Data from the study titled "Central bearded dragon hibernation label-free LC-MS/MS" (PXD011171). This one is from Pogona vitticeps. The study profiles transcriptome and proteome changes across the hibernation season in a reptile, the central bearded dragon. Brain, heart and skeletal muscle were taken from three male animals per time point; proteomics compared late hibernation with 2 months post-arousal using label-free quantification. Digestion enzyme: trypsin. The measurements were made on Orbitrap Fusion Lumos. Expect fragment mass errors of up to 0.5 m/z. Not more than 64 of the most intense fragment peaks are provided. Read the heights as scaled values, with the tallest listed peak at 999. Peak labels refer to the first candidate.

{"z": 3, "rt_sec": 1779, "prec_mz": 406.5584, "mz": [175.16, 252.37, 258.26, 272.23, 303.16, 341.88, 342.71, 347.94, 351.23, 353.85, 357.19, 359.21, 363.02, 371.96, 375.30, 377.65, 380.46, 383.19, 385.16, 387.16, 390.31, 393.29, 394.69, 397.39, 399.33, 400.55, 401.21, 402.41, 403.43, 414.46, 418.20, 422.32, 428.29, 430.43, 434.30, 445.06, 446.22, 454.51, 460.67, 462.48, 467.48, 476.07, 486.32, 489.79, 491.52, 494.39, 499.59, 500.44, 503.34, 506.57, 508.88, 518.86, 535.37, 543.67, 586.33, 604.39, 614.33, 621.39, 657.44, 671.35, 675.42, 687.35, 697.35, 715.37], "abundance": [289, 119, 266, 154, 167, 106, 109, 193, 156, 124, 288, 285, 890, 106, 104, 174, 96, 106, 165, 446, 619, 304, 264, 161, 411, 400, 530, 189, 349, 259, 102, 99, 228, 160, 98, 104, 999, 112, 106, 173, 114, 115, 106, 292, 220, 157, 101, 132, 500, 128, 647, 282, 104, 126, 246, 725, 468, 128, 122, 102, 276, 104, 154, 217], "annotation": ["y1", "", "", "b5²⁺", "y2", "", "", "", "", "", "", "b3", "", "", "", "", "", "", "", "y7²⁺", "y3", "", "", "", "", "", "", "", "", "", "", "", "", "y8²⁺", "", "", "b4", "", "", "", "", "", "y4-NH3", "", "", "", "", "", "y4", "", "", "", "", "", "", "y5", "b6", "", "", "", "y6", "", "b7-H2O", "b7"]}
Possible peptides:
* RSDSPATLSKR: 99%
Modified residues: none | Chemical formula: C49H88N18O18 | Theoretical neutral mass: 1216.6524 Da | Precursor mass error: +0.8 ppm | Explained intensity: 36% | Cleavages seen: 8 of 10 | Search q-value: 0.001